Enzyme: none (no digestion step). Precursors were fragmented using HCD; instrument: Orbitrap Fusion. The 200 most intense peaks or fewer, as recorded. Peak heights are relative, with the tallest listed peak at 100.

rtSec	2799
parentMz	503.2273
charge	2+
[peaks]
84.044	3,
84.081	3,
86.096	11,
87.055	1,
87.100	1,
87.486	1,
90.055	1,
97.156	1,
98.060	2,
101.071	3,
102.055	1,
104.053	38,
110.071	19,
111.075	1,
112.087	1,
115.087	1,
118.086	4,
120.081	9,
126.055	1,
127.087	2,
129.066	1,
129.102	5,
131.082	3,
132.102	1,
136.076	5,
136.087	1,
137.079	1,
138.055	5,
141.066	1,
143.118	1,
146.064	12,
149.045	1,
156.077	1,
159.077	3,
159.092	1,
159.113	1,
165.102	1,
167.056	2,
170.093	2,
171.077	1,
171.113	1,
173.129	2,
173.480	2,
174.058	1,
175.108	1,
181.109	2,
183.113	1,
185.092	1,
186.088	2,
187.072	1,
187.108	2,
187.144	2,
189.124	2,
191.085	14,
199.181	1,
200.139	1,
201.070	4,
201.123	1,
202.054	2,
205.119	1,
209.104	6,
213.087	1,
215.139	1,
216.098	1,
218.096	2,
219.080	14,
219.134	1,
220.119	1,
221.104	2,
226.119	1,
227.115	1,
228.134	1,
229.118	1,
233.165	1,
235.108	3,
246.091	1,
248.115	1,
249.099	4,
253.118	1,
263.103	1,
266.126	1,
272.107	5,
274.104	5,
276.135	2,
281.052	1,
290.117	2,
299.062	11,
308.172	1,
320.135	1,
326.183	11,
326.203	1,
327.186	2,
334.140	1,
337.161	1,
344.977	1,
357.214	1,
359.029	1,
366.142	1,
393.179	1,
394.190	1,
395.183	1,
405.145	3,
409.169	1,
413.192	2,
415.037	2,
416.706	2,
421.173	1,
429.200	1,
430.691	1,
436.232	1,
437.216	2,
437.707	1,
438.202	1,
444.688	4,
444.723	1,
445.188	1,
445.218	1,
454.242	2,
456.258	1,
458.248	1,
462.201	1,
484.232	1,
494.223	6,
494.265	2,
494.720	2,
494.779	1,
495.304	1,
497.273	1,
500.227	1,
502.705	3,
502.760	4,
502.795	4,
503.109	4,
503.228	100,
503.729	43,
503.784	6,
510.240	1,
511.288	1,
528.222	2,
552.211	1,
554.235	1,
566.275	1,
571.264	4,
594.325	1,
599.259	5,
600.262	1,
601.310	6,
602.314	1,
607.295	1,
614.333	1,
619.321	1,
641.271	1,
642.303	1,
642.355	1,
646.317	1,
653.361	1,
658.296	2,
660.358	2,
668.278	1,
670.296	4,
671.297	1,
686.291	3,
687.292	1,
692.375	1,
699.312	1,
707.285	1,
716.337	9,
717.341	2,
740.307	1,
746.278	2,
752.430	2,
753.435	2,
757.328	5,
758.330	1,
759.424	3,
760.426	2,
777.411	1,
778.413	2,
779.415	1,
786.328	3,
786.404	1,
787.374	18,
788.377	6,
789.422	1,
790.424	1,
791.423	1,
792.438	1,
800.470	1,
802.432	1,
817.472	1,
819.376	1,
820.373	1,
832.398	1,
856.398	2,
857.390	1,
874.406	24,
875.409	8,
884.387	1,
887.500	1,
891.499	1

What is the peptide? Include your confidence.
MSADFQHAV (prob. 0.99)

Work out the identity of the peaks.
y1 118.086; y2 189.124; y3 326.183; y4 454.242; y5 601.310; y6 716.337; y7 787.374; y7 2+ 394.190; y8 874.406; y8 2+ 437.707; b2 219.080; b3 290.117; b4 405.145; b5 552.211; b7 2+ 409.169; b8 2+ 444.688; y2-H2O 171.113; y3-H2O 308.172; y4-H2O 436.232; y4-NH3 437.216; y6-NH3 699.312; y8-H2O 856.398; b2-H2O 201.070; b3-H2O 272.107; a2 191.085; precursor-H2O 2+ 494.223; precursor 2+ 503.228; SA-CO internal 131.082; SA-H2O internal 141.066; SA internal 159.077; HA-CO internal 181.109; AD internal 187.072; HA internal 209.104; DF-CO internal 235.108; DF internal 263.103; QH internal 266.126; SAD internal 274.104; FQ internal 276.135; ADF internal 334.140; QHA internal 337.161; FQH internal 413.192; SADF internal 421.173; ADFQ internal 462.201; FQHA internal 484.232; DFQH internal 528.222; immonium Q-NH3 84.044; immonium Q 101.071; immonium M 104.053; immonium H 110.071; immonium F 120.081; immonium H isotope 111.075; y3 isotope 327.186; b8 2+ isotope 445.188; precursor-H2O 2+ isotope 494.720; precursor 2+ isotope 503.729; y5 isotope 602.314; y6 isotope 717.341; y7 isotope 788.377; y8 isotope 875.409